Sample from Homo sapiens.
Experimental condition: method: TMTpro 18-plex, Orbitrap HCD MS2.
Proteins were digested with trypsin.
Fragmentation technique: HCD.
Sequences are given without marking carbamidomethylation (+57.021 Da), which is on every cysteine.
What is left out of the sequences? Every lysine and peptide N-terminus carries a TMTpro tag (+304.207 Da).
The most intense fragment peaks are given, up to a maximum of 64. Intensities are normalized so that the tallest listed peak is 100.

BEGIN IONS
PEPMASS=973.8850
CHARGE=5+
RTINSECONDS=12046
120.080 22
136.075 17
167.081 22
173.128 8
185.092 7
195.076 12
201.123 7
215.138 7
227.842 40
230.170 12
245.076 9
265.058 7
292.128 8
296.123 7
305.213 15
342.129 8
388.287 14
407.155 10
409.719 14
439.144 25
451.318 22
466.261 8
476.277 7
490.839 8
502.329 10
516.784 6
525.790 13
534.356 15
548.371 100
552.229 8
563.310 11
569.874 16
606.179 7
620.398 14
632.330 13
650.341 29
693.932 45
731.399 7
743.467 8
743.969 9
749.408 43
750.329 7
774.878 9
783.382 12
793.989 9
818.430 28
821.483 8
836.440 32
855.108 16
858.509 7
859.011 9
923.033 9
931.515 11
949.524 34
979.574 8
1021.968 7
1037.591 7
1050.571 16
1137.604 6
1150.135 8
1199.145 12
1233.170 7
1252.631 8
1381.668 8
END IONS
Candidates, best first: {"GNSSVSITSDETTLEYQDAPS[Phospho]PEDLEETVFTASKPK": "more likely than not", "GNSSVSITSDETT[Phospho]LEYQDAPSPEDLEETVFTASKPK": "less likely", "GNSSVSITSDET[Phospho]TLEYQDAPSPEDLEETVFTASKPK": "less likely"}
The peaks do not settle the modification site.
Taxon: Homo sapiens
Annotation for the first candidate:
  548.371 y2
  693.932 y7++
  749.408 b5
  949.524 b7
  836.440 b6
  650.341 b4
  818.430 b6-H2O
  451.318 y1
  120.080 F immonium
  136.075 Y immonium
  855.108 y17+++
  1050.571 b8
  569.874 y5++
  534.356 y4++
  305.213 intact tag
  620.398 y6++
  632.330 b4-H2O
  563.310 b3
  931.515 b7-H2O
  407.155 int. YQD
  245.076 int. DE
  923.033 y11++
  793.989 y9++
  743.969 y8++ isotope
  859.011 y10++ isotope
  342.129 int. PED
  1381.668 b11
  743.467 y8++
  1252.631 b10
  1150.135 y15++
  979.574 y12++
  292.128 int. YQ
  173.128 int. SI-CO
  490.839 y3++
  731.399 b5-H2O
  858.509 y10++
  265.058 int. PS[Phospho]
  201.123 int. SI
  215.138 int. IT
  1233.170 y17-H3PO4++
  606.179 int. PS[Phospho]PED
  476.277 b2
  1137.604 b9